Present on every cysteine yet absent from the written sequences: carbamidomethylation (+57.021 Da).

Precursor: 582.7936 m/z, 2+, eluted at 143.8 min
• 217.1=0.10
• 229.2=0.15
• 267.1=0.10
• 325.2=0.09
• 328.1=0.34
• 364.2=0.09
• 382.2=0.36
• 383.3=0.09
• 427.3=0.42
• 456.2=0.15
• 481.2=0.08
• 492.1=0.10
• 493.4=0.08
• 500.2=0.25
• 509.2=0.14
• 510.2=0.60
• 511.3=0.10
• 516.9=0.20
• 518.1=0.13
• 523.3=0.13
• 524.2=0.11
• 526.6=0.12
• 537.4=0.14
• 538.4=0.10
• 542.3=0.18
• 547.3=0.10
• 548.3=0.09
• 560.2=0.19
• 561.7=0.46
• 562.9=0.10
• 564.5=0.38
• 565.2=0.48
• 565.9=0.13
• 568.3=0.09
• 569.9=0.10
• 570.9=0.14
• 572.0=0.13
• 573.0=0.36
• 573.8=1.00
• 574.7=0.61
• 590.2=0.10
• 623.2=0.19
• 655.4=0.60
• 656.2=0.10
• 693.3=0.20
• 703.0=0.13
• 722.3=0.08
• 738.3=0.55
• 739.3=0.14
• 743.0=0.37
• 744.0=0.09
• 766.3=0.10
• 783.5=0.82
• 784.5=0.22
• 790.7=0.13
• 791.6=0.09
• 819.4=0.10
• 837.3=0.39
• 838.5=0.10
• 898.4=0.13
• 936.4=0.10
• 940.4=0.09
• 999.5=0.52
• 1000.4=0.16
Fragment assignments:
229.2 → b2
267.1 → y2
328.1 → b3
364.2 → y3-H2O
382.2 → y3
383.3 → y3 isotope
427.3 → b4
510.2 → y4
511.3 → y4 isotope
542.3 → b5
573.8 → parent-H2O^2
623.2 → y5
655.4 → b6
656.2 → b6 isotope
738.3 → y6
739.3 → y6 isotope
783.5 → b7
784.5 → b7 isotope
819.4 → y7-H2O
837.3 → y7
838.5 → y7 isotope
898.4 → b8
936.4 → y8
999.5 → b9
1000.4 → b9 isotope
Putative peptide: DLVVDLQDTF, 99%
Molecular formula: C52H81N11O19; Error: +1.4 ppm; Share of listed intensity explained: 53%; Cleavages seen: 8 of 9; Source protein: Plasma serine protease inhibitor (SERPINA5, P05154); Residues: 136-145; Protein's organism: Homo sapiens; Termini: one end was not made by the enzyme

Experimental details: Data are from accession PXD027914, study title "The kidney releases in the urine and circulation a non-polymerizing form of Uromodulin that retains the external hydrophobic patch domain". Species of origin: Homo sapiens. Sample conditions: method: Orbitrap Fusion Lumos, chymotrypsin digest, CID. Digestion enzyme: chymotrypsin. The method of fragmentation was CID. Fragment m/z values are accurate only to about 0.5.